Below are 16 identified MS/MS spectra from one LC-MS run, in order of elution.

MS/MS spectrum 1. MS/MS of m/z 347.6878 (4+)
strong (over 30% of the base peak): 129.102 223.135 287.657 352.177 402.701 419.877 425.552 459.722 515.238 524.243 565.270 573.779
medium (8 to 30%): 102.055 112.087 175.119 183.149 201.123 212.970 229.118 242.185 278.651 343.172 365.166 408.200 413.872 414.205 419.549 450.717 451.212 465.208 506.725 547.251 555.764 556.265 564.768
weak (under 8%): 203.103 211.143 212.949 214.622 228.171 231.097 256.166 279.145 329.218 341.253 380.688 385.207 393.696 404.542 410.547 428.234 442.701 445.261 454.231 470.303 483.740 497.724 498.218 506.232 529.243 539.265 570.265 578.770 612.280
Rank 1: IKVENTEENRR
Probability correct: 99%
Other candidates: none found
Identified fragments: 175.119: y1 | 445.261: y3 | 223.135: y3 2+ | 287.657: y4 2+ | 352.177: y5 2+ | 402.701: y6 2+ | 459.722: y7 2+ | 524.243: y8 2+ | 573.779: y9 2+ | 425.552: y10 3+ | 242.185: b2 | 341.253: b3 | 428.234: y3-NH3 | 214.622: y3-NH3 2+ | 278.651: y4-H2O 2+ | 279.145: y4-NH3 2+ | 343.172: y5-H2O 2+ | 393.696: y6-H2O 2+ | 450.717: y7-H2O 2+ | 451.212: y7-NH3 2+ | 515.238: y8-H2O 2+ | 564.768: y9-H2O 2+ | 565.270: y9-NH3 2+ | 201.123: int(VE-CO) | 203.103: int(TE-CO) | 228.171: int(KV) | 229.118: int(VE) | 231.097: int(TE) | 102.055: immonium E | 112.087: immonium R-NH3

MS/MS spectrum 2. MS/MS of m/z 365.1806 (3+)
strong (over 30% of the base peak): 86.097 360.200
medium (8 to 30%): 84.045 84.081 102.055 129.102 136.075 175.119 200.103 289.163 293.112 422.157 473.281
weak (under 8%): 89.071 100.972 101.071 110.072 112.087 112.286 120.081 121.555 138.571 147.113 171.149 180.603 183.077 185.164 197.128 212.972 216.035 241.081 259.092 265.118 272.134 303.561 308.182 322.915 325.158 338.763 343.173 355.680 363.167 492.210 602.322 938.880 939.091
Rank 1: AQYEEIANR
Probability correct: 99%
Other candidates: none found
Identified fragments: 175.119: y1 | 289.163: y2 | 360.200: y3 | 180.603: y3 2+ | 473.281: y4 | 602.322: y5 | 200.103: b2 | 363.167: b3 | 492.210: b4 | 272.134: y2-NH3 | 343.173: y3-NH3 | 183.077: b2-NH3 | 241.081: int(EE-H2O) | 259.092: int(EE) | 265.118: int(YE-CO) | 293.112: int(YE) | 422.157: int(YEE) | 84.045: immonium E-H2O | 86.097: immonium L/I | 101.071: immonium Q | 102.055: immonium E | 112.087: immonium R-NH3 | 136.075: immonium Y

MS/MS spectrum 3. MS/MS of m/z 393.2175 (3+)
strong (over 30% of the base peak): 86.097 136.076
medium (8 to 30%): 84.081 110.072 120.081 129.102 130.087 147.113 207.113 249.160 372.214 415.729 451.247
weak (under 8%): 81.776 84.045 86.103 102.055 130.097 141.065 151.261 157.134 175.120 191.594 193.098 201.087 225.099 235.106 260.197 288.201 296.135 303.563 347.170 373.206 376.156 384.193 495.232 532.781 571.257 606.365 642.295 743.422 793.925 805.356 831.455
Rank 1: LYASHAQFIK
Probability correct: 99%
Other candidates: none found
Identified fragments: 147.113: y1 | 260.197: y2 | 606.365: y5 | 743.422: y6 | 372.214: y6 2+ | 415.729: y7 2+ | 451.247: y8 2+ | 532.781: y9 2+ | 129.102: y1-H2O | 130.087: y1-NH3 | 249.160: a2 | 207.113: int(YA-CO) | 225.099: int(SH) | 235.106: int(YA) | 296.135: int(ASH) | 347.170: int(AQF) | 84.045: immonium Q-NH3 | 84.081: immonium K-NH3 | 86.097: immonium L/I | 110.072: immonium H | 120.081: immonium F | 136.076: immonium Y

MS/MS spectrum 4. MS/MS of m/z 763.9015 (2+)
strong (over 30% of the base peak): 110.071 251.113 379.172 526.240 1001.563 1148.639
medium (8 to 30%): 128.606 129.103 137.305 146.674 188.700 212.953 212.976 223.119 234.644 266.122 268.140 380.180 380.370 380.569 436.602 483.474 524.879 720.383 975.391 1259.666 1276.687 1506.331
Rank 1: [Acetyl]-AHQFPALTSEQKK
Probability correct: 90%
Other candidates: none found
Identified fragments: 720.383: y6 | 1001.563: y9 | 1148.639: y10 | 1276.687: y11 | 251.113: b2 | 379.172: b3 | 526.240: b4 | 129.103: y1-H2O | 1259.666: y11-NH3 | 223.119: a2 | 266.122: int(HQ) | 110.071: immonium H

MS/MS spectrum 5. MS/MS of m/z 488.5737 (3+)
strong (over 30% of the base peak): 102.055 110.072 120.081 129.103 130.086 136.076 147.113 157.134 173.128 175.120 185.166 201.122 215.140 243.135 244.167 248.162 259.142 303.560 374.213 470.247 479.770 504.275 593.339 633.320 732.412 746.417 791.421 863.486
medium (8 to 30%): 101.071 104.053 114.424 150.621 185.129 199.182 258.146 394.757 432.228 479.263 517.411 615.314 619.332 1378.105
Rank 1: VTMQEELEGAQTK
Probability correct: 99%
Other candidates: none found
Identified fragments: 147.113: y1 | 248.162: y2 | 504.275: y5 | 633.320: y6 | 746.417: y7 | 201.122: b2 | 129.103: y1-H2O | 130.086: y1-NH3 | 615.314: y6-H2O | 173.128: a2 | 101.071: immonium Q | 102.055: immonium E | 104.053: immonium M

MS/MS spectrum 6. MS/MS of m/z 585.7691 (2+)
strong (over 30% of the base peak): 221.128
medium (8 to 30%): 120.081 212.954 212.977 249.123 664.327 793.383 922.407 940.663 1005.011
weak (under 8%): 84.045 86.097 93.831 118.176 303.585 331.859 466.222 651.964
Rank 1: TFEEKEMEK
Probability correct: 90%
Other candidates: none found
Identified fragments: 664.327: y5 | 793.383: y6 | 922.407: y7 | 249.123: b2 | 221.128: a2 | 84.045: immonium E-H2O | 120.081: immonium F

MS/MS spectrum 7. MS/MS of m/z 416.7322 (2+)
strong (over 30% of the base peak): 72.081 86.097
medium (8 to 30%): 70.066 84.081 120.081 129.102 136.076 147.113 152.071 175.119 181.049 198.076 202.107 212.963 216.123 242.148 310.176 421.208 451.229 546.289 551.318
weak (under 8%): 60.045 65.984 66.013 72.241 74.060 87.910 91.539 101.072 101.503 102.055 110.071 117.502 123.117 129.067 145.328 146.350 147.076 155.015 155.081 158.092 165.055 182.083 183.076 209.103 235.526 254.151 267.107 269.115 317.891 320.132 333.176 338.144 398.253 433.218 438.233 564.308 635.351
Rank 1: [Gln->pyro-Glu]-QAVLQYK
Probability correct: 98%
Other candidates: none found
Identified fragments: 147.113: y1 | 310.176: y2 | 438.233: y3 | 551.318: y4 | 183.076: b2 | 129.102: y1-H2O | 421.208: y3-NH3 | 155.081: a2 | 254.151: a3 | 242.148: int(LQ) | 72.081: immonium V | 84.081: immonium K-NH3 | 86.097: immonium L/I | 101.072: immonium Q | 136.076: immonium Y

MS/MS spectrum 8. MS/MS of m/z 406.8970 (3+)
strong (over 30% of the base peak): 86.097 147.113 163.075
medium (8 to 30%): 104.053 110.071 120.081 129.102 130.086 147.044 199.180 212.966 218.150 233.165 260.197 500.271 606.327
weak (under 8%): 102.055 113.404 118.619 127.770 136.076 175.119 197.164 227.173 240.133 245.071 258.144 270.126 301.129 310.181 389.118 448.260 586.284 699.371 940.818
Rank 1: KEELLSAMVAK
Probability correct: 99%
Other candidates: none found
Identified fragments: 147.113: y1 | 218.150: y2 | 448.260: y4 | 606.327: y6 | 258.144: b2 | 500.271: b4 | 129.102: y1-H2O | 130.086: y1-NH3 | 240.133: b2-H2O | 199.180: int(LL-CO) | 227.173: int(LL) | 86.097: immonium L/I | 102.055: immonium E | 104.053: immonium M

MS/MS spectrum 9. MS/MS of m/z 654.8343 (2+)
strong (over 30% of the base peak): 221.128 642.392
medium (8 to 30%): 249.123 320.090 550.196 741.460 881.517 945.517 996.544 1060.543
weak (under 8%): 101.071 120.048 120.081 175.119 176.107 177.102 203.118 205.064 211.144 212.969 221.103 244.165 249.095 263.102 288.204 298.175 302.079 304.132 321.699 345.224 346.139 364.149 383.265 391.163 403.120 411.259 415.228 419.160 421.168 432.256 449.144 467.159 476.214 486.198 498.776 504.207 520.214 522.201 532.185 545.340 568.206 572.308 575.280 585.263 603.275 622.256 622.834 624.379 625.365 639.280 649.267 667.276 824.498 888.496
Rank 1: TFDGM[Oxidation]VPISGIR
Probability correct: 99%
Other candidates: none found
Identified fragments: 175.119: y1 | 288.204: y2 | 345.224: y3 | 432.256: y4 | 545.340: y5 | 642.392: y6 | 321.699: y6 2+ | 741.460: y7 | 888.496: y8 | 945.517: y9 | 1060.543: y10 | 249.123: b2 | 364.149: b3 | 421.168: b4 | 568.206: b5 | 667.276: b6 | 415.228: y4-NH3 | 624.379: y6-H2O | 625.365: y6-NH3 | 824.498: y8-CH4SO | 881.517: y9-CH4SO | 996.544: y10-CH4SO | 346.139: b3-H2O | 504.207: b5-CH4SO | 550.196: b5-H2O | 603.275: b6-CH4SO | 649.267: b6-H2O | 221.128: a2 | 639.280: a6 | 622.834: precursor-CH4SO 2+ | 205.064: int(GM[Oxidation]) | 211.144: int(PI) | 263.102: int(FD) | 298.175: int(PIS) | 304.132: int(GM[Oxidation]V) | 320.090: int(DGM[Oxidation]) | 419.160: int(DGM[Oxidation]V) | 467.159: int(FDGM[Oxidation]) | 120.081: immonium F

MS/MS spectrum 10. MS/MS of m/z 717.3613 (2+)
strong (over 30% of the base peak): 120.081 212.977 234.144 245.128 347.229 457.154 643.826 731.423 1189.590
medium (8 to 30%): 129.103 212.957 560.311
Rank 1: FPEDDVPSTVLSK
Probability correct: 90%
Other candidates: none found
Identified fragments: 234.144: y2 | 347.229: y3 | 731.423: y7 | 1189.590: y11 | 643.826: y12 2+ | 245.128: b2 | 129.103: y1-H2O | 457.154: int(PEDD) | 120.081: immonium F

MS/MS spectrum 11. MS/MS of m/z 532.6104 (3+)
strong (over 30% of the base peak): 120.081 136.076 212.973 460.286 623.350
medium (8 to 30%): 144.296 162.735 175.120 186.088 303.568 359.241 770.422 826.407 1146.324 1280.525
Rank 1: ANINVENAFYTLAR
Probability correct: 90%
Other candidates: none found
Identified fragments: 175.120: y1 | 359.241: y3 | 460.286: y4 | 623.350: y5 | 770.422: y6 | 186.088: b2 | 826.407: b8 | 120.081: immonium F | 136.076: immonium Y

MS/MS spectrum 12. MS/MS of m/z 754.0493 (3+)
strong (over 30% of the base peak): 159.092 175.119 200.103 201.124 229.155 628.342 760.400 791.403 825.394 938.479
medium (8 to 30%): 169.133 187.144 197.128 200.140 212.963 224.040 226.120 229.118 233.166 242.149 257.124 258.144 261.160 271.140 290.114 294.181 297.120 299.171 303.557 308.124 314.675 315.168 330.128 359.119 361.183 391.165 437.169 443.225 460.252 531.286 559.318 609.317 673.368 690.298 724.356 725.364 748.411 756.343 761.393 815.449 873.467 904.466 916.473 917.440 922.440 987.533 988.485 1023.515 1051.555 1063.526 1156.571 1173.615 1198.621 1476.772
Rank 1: GAAVAFLNDEVWNLSNVQQGK
Probability correct: 99%
Other candidates: none found
Identified fragments: 460.252: y4 | 559.318: y5 | 673.368: y6 | 760.400: y7 | 873.467: y8 | 987.533: y9 | 1173.615: y10 | 200.103: b3 | 299.171: b4 | 988.485: b10 | 315.168: y3-NH3 | 443.225: y4-NH3 | 1156.571: y10-NH3 | 242.149: int(AAV) | 359.119: int(NDE) | 159.092: immonium W

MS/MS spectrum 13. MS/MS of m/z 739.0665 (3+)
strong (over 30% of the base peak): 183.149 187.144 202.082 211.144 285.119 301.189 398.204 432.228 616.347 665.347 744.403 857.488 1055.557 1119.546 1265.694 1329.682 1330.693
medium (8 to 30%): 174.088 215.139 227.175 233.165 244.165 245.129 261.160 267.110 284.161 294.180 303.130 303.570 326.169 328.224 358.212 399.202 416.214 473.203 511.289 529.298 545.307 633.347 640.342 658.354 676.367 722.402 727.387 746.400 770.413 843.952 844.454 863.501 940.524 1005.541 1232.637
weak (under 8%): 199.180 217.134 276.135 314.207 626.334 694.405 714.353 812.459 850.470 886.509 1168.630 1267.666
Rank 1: NSTIIFPLPIDM[Oxidation]LQAIMGPK
Probability correct: 99%
Other candidates: none found
Identified fragments: 244.165: y2 | 301.189: y3 | 432.228: y4 | 545.307: y5 | 616.347: y6 | 744.403: y7 | 857.488: y8 | 1119.546: y10 | 1232.637: y11 | 1329.682: y12 | 665.347: y12 2+ | 770.413: y14 2+ | 843.952: y15 2+ | 202.082: b2 | 303.130: b3 | 416.214: b4 | 529.298: b5 | 676.367: b6 | 886.509: b8 | 284.161: y3-NH3 | 727.387: y7-NH3 | 940.524: y9-CH4SO | 1055.557: y10-CH4SO | 1265.694: y12-CH4SO | 633.347: y12-CH4SO 2+ | 285.119: b3-H2O | 398.204: b4-H2O | 511.289: b5-H2O | 658.354: b6-H2O | 174.088: a2 | 183.149: int(PL-CO) | 187.144: int(TI-CO) | 199.180: int(II-CO) | 211.144: int(PL) | 215.139: int(TI) | 217.134: int(FP-CO) | 227.175: int(II) | 233.165: int(IF-CO) | 245.129: int(FP) | 261.160: int(IF) | 326.169: int(PID) | 328.224: int(TII) | 358.212: int(IFP) | 399.202: int(IMGP) | 473.203: int(PIDM[Oxidation]) | 714.353: int(PIDM[Oxidation]LQ) | 844.454: y15 2+ iso1 | 1330.693: y12 iso1

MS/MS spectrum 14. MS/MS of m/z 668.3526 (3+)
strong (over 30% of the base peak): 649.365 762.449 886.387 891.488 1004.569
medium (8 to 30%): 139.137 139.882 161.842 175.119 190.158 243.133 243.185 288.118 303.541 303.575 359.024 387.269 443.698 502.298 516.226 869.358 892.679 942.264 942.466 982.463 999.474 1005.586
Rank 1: TGEVEGANQLLELFDLVR
Probability correct: 99%
Other candidates: none found
Identified fragments: 175.119: y1 | 387.269: y3 | 502.298: y4 | 649.365: y5 | 762.449: y6 | 891.488: y7 | 1004.569: y8 | 288.118: b3 | 516.226: b5 | 886.387: b9 | 999.474: b10 | 869.358: b9-NH3 | 243.133: int(LE)

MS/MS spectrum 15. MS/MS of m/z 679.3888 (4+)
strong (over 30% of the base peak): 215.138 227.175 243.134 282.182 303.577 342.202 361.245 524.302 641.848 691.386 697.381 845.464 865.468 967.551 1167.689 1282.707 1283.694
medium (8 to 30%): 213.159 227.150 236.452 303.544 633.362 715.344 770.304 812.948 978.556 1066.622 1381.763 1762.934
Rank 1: VIEVNAAPALLEIVDTVGAEHLVTLK
Probability correct: 90%
Other candidates: none found
Identified fragments: 361.245: y3 | 967.551: y9 | 1066.622: y10 | 1167.689: y11 | 1282.707: y12 | 641.848: y12 2+ | 1381.763: y13 | 691.386: y13 2+ | 213.159: b2 | 342.202: b3 | 697.381: b7 | 865.468: b9 | 978.556: b10 | 215.138: int(TL) | 227.175: int(LL) | 243.134: int(IE) | 282.182: int(PAL)

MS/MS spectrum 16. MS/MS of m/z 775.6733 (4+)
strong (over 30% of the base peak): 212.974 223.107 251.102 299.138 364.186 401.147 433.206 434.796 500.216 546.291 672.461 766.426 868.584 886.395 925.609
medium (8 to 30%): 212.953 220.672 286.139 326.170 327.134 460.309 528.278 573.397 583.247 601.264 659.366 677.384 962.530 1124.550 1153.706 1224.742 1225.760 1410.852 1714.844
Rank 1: SYLLSLPMGDVPIDGMSVADLGPVVLSLLK
Probability correct: 90%
Other candidates: none found
Identified fragments: 460.309: y4 | 573.397: y5 | 672.461: y6 | 868.584: y8 | 434.796: y8 2+ | 925.609: y9 | 1153.706: y11 | 1224.742: y12 | 1410.852: y14 | 962.530: y19 2+ | 251.102: b2 | 364.186: b3 | 677.384: b6 | 546.291: b5-H2O | 659.366: b6-H2O | 223.107: a2 | 286.139: int(IDG) | 326.170: int(PID) | 401.147: int(PMGD) | 500.216: int(PMGDV) | 601.264: int(PIDGMS)

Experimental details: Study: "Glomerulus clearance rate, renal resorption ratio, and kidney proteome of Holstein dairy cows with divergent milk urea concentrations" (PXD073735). Species sampled: Bos taurus. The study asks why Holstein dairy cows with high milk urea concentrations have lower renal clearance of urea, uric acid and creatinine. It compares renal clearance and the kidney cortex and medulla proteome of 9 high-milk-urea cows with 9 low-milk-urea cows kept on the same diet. The sample: strain: German Holstein; material: kidney cortex and medulla; medium: total mixed ration, 15% crude protein. The sample was digested using trypsin. The instrument used was Q Exactive HF.